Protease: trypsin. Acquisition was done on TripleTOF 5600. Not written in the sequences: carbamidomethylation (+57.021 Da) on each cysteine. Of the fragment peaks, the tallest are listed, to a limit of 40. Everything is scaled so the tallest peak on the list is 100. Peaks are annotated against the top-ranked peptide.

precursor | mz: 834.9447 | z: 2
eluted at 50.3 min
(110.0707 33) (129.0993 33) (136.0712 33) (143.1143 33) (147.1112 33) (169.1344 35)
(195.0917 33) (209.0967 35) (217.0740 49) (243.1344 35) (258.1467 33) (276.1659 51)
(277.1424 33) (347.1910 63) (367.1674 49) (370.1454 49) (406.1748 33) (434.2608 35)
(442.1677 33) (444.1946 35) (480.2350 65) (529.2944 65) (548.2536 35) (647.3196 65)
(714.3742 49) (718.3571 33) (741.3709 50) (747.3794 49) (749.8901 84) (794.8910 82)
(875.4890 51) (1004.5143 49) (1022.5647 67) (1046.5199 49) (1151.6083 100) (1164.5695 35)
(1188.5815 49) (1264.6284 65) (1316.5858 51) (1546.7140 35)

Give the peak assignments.
147.1112 [y1 +K]; 347.1910 [y3 +AE]; 747.3794 [y7]; 875.4890 [y8 +K]; 1022.5647 [y9 +F]; 1151.6083 [y10 +E]; 714.3742 [y12 2+ +YL]; 749.8901 [y13 2+ +A]; 258.1467 [y2-H2O]; 741.3709 [y13-NH3 2+]

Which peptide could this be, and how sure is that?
{"GIAYLEFKSEAIAEK": 0.99}

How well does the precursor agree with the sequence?
The calculated m/z comes out at 834.9458, for an error of -1.3 ppm.

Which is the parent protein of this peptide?
Nucleolin (LOC109057757, A0A9Q9ZNU2), residues 395 to 409 (shared; other genes: 18).

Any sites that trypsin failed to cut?
1; cleavage was missed after K8.